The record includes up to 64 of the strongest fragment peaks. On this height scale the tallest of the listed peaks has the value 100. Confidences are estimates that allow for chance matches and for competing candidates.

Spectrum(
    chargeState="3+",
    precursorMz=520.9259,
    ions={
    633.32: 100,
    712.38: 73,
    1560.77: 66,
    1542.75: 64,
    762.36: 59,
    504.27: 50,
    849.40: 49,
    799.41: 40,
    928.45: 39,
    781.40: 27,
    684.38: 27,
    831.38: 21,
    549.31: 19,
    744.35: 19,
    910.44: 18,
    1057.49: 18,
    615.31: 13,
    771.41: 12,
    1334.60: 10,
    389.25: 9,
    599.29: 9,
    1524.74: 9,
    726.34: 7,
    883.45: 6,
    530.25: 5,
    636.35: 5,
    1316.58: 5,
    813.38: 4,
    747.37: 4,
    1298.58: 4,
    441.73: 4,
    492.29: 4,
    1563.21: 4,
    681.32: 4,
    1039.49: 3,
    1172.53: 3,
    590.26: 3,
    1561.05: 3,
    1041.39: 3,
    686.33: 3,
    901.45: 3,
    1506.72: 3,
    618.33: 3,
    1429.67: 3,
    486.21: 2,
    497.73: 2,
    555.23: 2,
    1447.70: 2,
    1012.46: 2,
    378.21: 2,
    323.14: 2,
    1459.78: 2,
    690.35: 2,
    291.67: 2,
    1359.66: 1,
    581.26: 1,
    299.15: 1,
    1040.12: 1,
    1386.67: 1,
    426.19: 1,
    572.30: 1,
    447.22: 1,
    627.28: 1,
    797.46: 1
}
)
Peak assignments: y(2) = 389.25 | y(3) = 504.27 | y(4) = 633.32 | y(5) = 762.36 | y(6) = 849.40 | y(7) = 1012.46 | y(11) = 1334.60 | b(5) = 492.29 | b(6) = 549.31 | b(7) = 712.38 | b(8) = 799.41 | b(9) = 928.45 | b(10) = 1057.49 | b(11) = 1172.53 | b(12) = 1386.67 | y(4)-H2O = 615.31 | y(5)-H2O = 744.35 | y(6)-H2O = 831.38 | y(7)-H2O^2 = 497.73 | y(10)-H2O^2 = 590.26 | y(11)-H2O = 1316.58 | y(12)-H2O = 1429.67 | b(8)-H2O = 781.40 | b(9)-H2O = 910.44 | b(10)-H2O = 1039.49 | a(7) = 684.38 | a(8) = 771.41 | prec = 1560.77 | internal HGAG = 323.14
Peptide call: IIHGAGYSEEDK(hib)R
Posterior probability: 0.90
Modifications: hydroxyisobutyrylation on K12
Error: -1.4 ppm
Bond coverage: 9 of 12
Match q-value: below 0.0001
From protein: Guanine nucleotide-binding protein subunit alpha-11 (Gna11, P21278)
Position in protein: 61-73
Protein's organism: Mus musculus
Measured neutral mass: 1559.756 Da

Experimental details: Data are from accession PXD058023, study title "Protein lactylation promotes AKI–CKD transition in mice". The sample material stems from Mus musculus. Experimental condition: material: kidney. The protease used was trypsin. The data come from timsTOF Pro. Note that fragments of known charge are reported as if singly charged.